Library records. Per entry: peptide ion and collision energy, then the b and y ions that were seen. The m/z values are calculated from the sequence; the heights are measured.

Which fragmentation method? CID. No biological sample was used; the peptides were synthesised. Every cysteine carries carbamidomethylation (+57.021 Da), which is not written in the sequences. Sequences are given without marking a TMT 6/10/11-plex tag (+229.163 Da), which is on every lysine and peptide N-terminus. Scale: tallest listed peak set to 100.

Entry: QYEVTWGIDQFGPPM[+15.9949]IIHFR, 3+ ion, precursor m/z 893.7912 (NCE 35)
1. 322.187 | 13 y2
2. 343.211 | 3 y5^2
3. 358.229 | 17 b1
4. 416.729 | 3 y6^2
5. 459.246 | 43 y3
6. 465.255 | 7 y7^2
7. 513.781 | 53 y8^2
8. 521.292 | 7 b2
9. 542.292 | 30 y9^2
10. 572.330 | 30 y4
11. 615.826 | 20 y10^2
12. 650.335 | 23 b3
13. 679.856 | 7 y11^2
14. 685.414 | 13 y5
15. 737.369 | 17 y12^2
16. 749.403 | 57 b4
17. 793.911 | 20 y13^2
18. 822.422 | 23 y14^2
19. 832.450 | 30 y6
20. 850.451 | 100 b5
21. 915.461 | 7 y15^2
22. 929.503 | 23 y7
23. 965.985 | 10 y16^2
24. 1015.519 | 7 y17^2
25. 1026.555 | 60 y8
26. 1036.530 | 30 b6
27. 1080.041 | 7 y18^2
28. 1083.577 | 80 y9
29. 1093.552 | 43 b7
30. 1161.572 | 10 y19^2
31. 1179.593 | 33 b18^2
32. 1206.636 | 30 b8
33. 1230.645 | 20 y10
34. 1253.127 | 20 b19^2
35. 1321.663 | 37 b9
36. 1358.704 | 10 y11
37. 1449.721 | 13 b10
38. 1473.731 | 7 y12
39. 1596.790 | 17 b11
40. 1653.811 | 23 b12

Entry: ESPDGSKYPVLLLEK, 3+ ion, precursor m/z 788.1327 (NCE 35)
1. 359.213 | 9 b1
2. 376.276 | 33 y1
3. 422.789 | 1 y5^2
4. 446.245 | 7 b2
5. 472.323 | 2 y6^2
6. 505.318 | 8 y2
7. 520.849 | 1 y7^2
8. 543.298 | 4 b3
9. 580.322 | 11 b7^2
10. 602.381 | 1 y8^2
11. 618.402 | 12 y3
12. 658.325 | 57 b4
13. 661.853 | 28 b8^2
14. 710.380 | 8 b9^2
15. 715.346 | 4 b5
16. 731.486 | 14 y4
17. 759.914 | 30 b10^2
18. 781.010 | 2 y9^2
19. 802.378 | 8 b6
20. 816.456 | 25 b11^2
21. 824.526 | 2 y10^2
22. 844.570 | 11 y5
23. 853.037 | 100 y11^2
24. 872.998 | 20 b12^2
25. 910.550 | 6 y12^2
26. 929.540 | 13 b13^2
27. 943.639 | 2 y6
28. 959.077 | 21 y13^2
29. 994.061 | 21 b14^2
30. 1002.593 | 18 y14^2
31. 1040.692 | 15 y7
32. 1159.636 | 2 b7
33. 1203.755 | 1 y8
34. 1322.699 | 2 b8
35. 1419.752 | 4 b9

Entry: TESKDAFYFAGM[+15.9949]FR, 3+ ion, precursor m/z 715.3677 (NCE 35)
1. 322.187 | 3 y2
2. 331.218 | 2 b1
3. 452.779 | 5 b4^2
4. 460.260 | 9 b2
5. 510.292 | 100 b5^2
6. 526.244 | 2 y4
7. 545.811 | 22 b6^2
8. 547.292 | 3 b3
9. 597.281 | 5 y5
10. 619.345 | 23 b7^2
11. 620.776 | 1 y10^2
12. 700.877 | 24 b8^2
13. 744.350 | 7 y6
14. 774.411 | 25 b9^2
15. 799.405 | 2 y11^2
16. 809.930 | 22 b10^2
17. 838.440 | 25 b11^2
18. 842.921 | 21 y12^2
19. 904.550 | 1 b4
20. 907.413 | 12 y7
21. 911.958 | 11 b12^2
22. 985.492 | 11 b13^2
23. 1019.577 | 1 b5
24. 1054.481 | 4 y8
25. 1125.519 | 22 y9

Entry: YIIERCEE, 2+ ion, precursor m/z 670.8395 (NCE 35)
1. 277.103 | 1 y2
2. 393.234 | 32 b1
3. 437.134 | 6 y3
4. 452.776 | 33 b5^2
5. 474.726 | 3 y7^2
6. 506.318 | 34 b2
7. 532.792 | 12 b6^2
8. 593.235 | 41 y4
9. 597.313 | 100 b7^2
10. 619.402 | 42 b3
11. 722.277 | 11 y5
12. 748.444 | 55 b4
13. 835.361 | 30 y6
14. 904.545 | 5 b5
15. 948.445 | 49 y7

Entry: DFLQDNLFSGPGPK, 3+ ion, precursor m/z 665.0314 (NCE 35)
1. 237.168 | 6 y2^2
2. 265.679 | 1 y3^2
3. 314.205 | 62 y4^2
4. 342.716 | 27 y5^2
5. 376.276 | 17 y1
6. 386.232 | 20 y6^2
7. 459.766 | 21 y7^2
8. 473.328 | 68 y2
9. 492.266 | 3 b2
10. 516.308 | 3 y8^2
11. 530.350 | 20 y3
12. 573.329 | 3 y9^2
13. 605.350 | 8 b3
14. 627.403 | 100 y4
15. 630.843 | 3 y10^2
16. 684.424 | 35 y5
17. 694.872 | 1 y11^2
18. 733.408 | 11 b4
19. 771.456 | 37 y6
20. 824.948 | 1 y13^2
21. 848.435 | 4 b5
22. 918.525 | 15 y7
23. 962.478 | 18 b6
24. 1075.562 | 27 b7
25. 1222.631 | 11 b8
26. 1309.663 | 11 b9
27. 1366.684 | 24 b10

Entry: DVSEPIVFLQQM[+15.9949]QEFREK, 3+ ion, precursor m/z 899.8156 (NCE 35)
1. 345.197 | 50 b1
2. 660.340 | 100 b4
3. 870.477 | 100 b6
4. 969.545 | 50 b7
5. 1127.591 | 50 y16^2
6. 1177.125 | 50 y17^2

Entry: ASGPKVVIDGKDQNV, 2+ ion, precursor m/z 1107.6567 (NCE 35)
1. 388.239 | 2 b2
2. 445.261 | 1 b3
3. 475.215 | 1 y4
4. 605.900 | 1 b8^2
5. 658.375 | 1 y10^2
6. 663.413 | 5 b9^2
7. 832.473 | 2 y5
8. 870.553 | 6 b11^2
9. 885.530 | 10 y12^2
10. 889.494 | 82 y6
11. 899.571 | 10 b5
12. 914.041 | 4 y13^2
13. 928.066 | 100 b12^2
14. 957.557 | 14 y14^2
15. 992.096 | 13 b13^2
16. 998.640 | 12 b6
17. 1004.521 | 10 y7
18. 1049.117 | 33 b14^2
19. 1097.708 | 6 b7
20. 1117.605 | 3 y8
21. 1210.792 | 10 b8
22. 1216.673 | 9 y9
23. 1315.742 | 3 y10
24. 1325.819 | 75 b9
25. 1382.841 | 1 b10
26. 1827.074 | 1 y13
27. 1914.106 | 2 y14

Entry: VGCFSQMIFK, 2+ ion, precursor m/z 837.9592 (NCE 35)
1. 329.239 | 27 b1
2. 376.276 | 53 y1
3. 386.260 | 10 b2
4. 523.344 | 100 y2
5. 546.291 | 31 b3
6. 636.428 | 52 y3
7. 693.359 | 31 b4
8. 767.469 | 50 y4
9. 780.391 | 28 b5
10. 895.527 | 19 y5
11. 908.450 | 50 b6
12. 982.559 | 56 y6
13. 1039.490 | 70 b7
14. 1129.628 | 26 y7
15. 1152.574 | 81 b8
16. 1289.658 | 12 y8
17. 1299.643 | 39 b9
18. 1346.680 | 67 y9

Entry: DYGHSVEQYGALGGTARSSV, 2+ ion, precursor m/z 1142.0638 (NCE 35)
1. 345.197 | 36 b1
2. 448.251 | 2 y4
3. 459.754 | 2 y10^2
4. 508.260 | 22 b2
5. 519.289 | 11 y5
6. 565.282 | 34 b3
7. 620.336 | 5 y6
8. 677.358 | 13 y7
9. 683.317 | 6 b10^2
10. 698.347 | 1 y14^2
11. 702.341 | 56 b4
12. 718.836 | 12 b11^2
13. 734.379 | 58 y8
14. 747.881 | 2 y15^2
15. 775.378 | 4 b12^2
16. 789.373 | 53 b5
17. 803.889 | 3 b13^2
18. 832.399 | 2 b14^2
19. 847.463 | 42 y9
20. 859.926 | 9 y17^2
21. 882.923 | 2 b15^2
22. 888.441 | 38 b6
23. 918.500 | 23 y10
24. 969.969 | 44 y19^2
25. 975.522 | 91 y11
26. 996.492 | 54 b17^2
27. 1017.484 | 88 b7
28. 1040.008 | 10 b18^2
29. 1083.524 | 57 b19^2
30. 1145.542 | 16 b8
31. 1266.644 | 100 y13
32. 1308.606 | 42 b9
33. 1365.627 | 23 b10
34. 1395.686 | 75 y14
35. 1436.664 | 31 b11
36. 1494.755 | 47 y15
37. 1549.748 | 35 b12
38. 1581.787 | 85 y16
39. 1606.770 | 9 b13
40. 1663.791 | 6 b14
41. 1718.846 | 28 y17
42. 1764.839 | 2 b15
43. 1775.867 | 34 y18
44. 1938.930 | 52 y19

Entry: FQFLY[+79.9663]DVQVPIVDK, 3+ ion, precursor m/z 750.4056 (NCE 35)
1. 352.231 | 2 y4^2
2. 376.276 | 83 y1
3. 377.239 | 14 b1
4. 400.758 | 51 y5^2
5. 450.292 | 14 y6^2
6. 491.303 | 34 y2
7. 505.297 | 10 b2
8. 514.321 | 3 y7^2
9. 563.855 | 8 y8^2
10. 590.371 | 31 y3
11. 621.369 | 19 y9^2
12. 652.366 | 19 b3
13. 703.455 | 44 y4
14. 742.884 | 8 y10^2
15. 765.450 | 10 b4
16. 799.426 | 8 y11^2
17. 800.508 | 100 y5
18. 872.960 | 5 y12^2
19. 899.576 | 12 y6
20. 936.989 | 12 y13^2
21. 1008.479 | 8 b5
22. 1027.635 | 12 y7
23. 1123.506 | 19 b6
24. 1126.703 | 3 y8
25. 1222.575 | 10 b7
26. 1350.633 | 3 b8
27. 1449.702 | 31 b9